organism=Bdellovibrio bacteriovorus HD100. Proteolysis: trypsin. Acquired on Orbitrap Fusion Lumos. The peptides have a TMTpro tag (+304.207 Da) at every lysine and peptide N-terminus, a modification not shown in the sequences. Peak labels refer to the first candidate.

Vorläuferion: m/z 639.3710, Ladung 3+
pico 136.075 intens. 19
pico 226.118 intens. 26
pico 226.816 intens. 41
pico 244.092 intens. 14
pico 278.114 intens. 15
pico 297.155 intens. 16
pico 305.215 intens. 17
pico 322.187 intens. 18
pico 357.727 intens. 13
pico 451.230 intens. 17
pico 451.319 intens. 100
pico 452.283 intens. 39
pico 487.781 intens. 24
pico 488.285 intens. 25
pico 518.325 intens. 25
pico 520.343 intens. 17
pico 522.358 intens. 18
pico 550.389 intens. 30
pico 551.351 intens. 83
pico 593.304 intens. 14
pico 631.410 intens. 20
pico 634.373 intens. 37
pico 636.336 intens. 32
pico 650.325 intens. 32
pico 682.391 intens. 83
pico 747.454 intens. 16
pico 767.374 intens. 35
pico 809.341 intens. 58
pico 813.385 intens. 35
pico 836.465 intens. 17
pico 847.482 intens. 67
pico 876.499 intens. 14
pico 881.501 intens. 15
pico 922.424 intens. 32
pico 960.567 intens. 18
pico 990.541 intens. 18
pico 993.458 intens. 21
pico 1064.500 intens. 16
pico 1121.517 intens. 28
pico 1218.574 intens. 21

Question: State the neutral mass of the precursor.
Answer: 1915.091 Da. Working: subtract the proton mass 1.00728 from the m/z, then multiply by 3.

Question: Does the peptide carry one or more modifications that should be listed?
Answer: No modifications to list.

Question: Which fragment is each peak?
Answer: 451.32 is y1 +K | 550.39 is y2 +V | 518.33 is b2 +VN | 631.41 is b3 +L | 847.48 is b5 +TD | 960.57 is b6 +I | 136.08 is Imm-Y | 305.22 is cleaved tag

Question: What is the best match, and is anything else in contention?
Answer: VNLTDIYNEVK
P(correct): 99%
Could also be: none found